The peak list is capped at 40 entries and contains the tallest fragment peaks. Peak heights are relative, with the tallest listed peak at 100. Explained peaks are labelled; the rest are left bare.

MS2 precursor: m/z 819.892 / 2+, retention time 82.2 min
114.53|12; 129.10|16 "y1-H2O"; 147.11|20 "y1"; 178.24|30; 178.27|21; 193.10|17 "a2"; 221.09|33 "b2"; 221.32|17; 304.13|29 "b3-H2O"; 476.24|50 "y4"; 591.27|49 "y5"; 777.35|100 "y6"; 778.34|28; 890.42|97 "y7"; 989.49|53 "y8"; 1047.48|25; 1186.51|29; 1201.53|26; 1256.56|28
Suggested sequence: GYTAEQVIWDNNTK (99%)
PTMs: none | Calculated monoisotopic mass: 1637.7686 Da | Bond coverage: 7 of 13 | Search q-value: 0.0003 | Stretches of unproven order: G1-Y2, T3-Q6, N11-T13

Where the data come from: Experimental condition: organism: Saccharomyces cerevisiae. Proteins were digested with trypsin. Fragmented by HCD.